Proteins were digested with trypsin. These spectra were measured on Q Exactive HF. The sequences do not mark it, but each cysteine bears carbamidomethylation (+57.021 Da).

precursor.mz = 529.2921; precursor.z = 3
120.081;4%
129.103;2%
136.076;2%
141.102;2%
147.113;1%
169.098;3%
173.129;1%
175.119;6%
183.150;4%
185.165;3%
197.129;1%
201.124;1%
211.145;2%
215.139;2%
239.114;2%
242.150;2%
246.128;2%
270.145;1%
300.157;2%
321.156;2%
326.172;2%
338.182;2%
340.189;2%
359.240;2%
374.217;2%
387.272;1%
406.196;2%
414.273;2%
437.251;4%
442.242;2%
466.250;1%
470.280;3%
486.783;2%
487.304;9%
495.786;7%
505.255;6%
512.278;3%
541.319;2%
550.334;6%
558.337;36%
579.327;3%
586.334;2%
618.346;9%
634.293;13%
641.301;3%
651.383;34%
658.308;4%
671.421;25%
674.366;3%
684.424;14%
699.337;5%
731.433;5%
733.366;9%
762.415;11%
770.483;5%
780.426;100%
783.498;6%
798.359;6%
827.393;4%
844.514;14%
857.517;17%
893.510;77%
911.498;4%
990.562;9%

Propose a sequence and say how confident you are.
{"LTEENAASVLAQLAR": "confident"}

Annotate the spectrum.
y5+ (558.337); y6+ (671.421); y8+ (857.517); y4+ (487.304); y1+ (175.119); b8-H2O+ (798.359); y7+ (770.483); b6+ (658.308); y4-NH3+ (470.280); y3+ (359.240); y5-NH3+ (541.319); b3-H2O+ (326.172); b2+ (215.139); b2-H2O+ (197.129)

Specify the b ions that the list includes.
b2 and b6.

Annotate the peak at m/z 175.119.
m/z 175.119 is y1+: the last residue (R), charge 1+.

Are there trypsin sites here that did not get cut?
The peptide contains none.